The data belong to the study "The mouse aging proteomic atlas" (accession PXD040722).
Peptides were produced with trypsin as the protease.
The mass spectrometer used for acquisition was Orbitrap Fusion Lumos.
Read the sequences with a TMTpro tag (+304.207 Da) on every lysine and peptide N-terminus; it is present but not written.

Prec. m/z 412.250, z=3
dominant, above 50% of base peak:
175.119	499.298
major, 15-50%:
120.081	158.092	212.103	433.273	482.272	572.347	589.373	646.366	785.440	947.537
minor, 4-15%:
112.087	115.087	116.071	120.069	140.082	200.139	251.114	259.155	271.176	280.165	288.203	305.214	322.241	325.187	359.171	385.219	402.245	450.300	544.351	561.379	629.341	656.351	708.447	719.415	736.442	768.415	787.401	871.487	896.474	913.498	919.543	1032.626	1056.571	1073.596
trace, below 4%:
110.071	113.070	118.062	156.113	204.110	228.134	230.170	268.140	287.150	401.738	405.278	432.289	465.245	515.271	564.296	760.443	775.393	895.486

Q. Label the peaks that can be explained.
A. 175.12 is y1+ +R | 288.20 is y2+ +I | 402.25 is y3+ +N | 499.30 is y4+ +P | 646.37 is y5+ +F | 401.74 is y6++ +R | 433.27 is b1+ +Q | 589.37 is b2+ +R | 736.44 is b3+ +F | 947.54 is b5+ +PN | 158.09 is y1-NH3+ | 271.18 is y2-NH3+ | 385.22 is y3-NH3+ | 482.27 is y4-NH3+ | 629.34 is y5-NH3+ | 785.44 is y6-NH3+ | 572.35 is b2-NH3+ | 719.42 is b3-NH3+ | 405.28 is a1+ | 561.38 is a2+ | 708.45 is a3+ | 919.54 is a5+ | 200.14 is internal-NI-CO | 212.10 is internal-PN | 228.13 is internal-NI | 325.19 is internal-PNI | 359.17 is internal-FPN | 515.27 is internal-RFPN | 112.09 is Imm-R-NH3 | 120.08 is Imm-F | 305.21 is intact tag

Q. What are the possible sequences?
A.
* QRFPNIR (99%)

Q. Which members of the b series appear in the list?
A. b1, b2, b3 and b5.

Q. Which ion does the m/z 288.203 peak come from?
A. mz=288.203; ion=y2+; description=the last 2 residues (IR), charge 1+